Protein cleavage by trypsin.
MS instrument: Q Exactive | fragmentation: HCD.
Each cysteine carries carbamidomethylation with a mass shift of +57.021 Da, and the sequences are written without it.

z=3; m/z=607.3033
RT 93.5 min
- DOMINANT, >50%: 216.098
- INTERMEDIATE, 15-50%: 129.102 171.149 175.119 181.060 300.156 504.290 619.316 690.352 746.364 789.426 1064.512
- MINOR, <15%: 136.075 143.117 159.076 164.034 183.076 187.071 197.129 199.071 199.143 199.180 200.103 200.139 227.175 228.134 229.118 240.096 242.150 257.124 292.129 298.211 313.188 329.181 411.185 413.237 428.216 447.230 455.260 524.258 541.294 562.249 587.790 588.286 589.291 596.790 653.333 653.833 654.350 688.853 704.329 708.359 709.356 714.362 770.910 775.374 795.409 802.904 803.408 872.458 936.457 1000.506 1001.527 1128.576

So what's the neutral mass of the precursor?
Neutral mass: 1818.888 Da; formula: (m/z − 1.00728) × 3.

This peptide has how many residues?
Peptide length = 16 residues.

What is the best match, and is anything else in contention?
SQLDALQQM[Oxidation]VADSNKR
Confidence: 99%
Lower-ranked matches: none

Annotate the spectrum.
m/z 216.098: b2
m/z 690.352: y6
m/z 300.156: int. LDA
m/z 175.119: y1
m/z 789.426: y7
m/z 504.290: y4
m/z 746.364: y13^2
m/z 619.316: y5
m/z 1064.512: y9
m/z 872.458: y8-CH4SO
m/z 803.408: y14^2+i
m/z 802.904: y14^2
m/z 770.910: y14-CH4SO^2
m/z 936.457: y8
m/z 229.118: int. LD
m/z 199.071: b2-NH3
m/z 688.853: y12^2
m/z 1128.576: y10-CH4SO
m/z 242.150: int. QL
m/z 653.833: y11^2+i
m/z 187.071: int. DA
m/z 596.790: y10^2
m/z 313.188: int. ALQ
m/z 329.181: b3
m/z 257.124: int. QQ
m/z 428.216: int. QLDA
m/z 413.237: int. LDAL
m/z 588.286: y10-H2O^2+i
m/z 714.362: y13-CH4SO^2
m/z 587.790: y10-H2O^2
m/z 653.333: y11^2
m/z 159.076: int. DA-CO

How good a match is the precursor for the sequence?
Taking 607.3037 as the calculated m/z, the error equals -0.7 ppm.

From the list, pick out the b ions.
b2 and b3.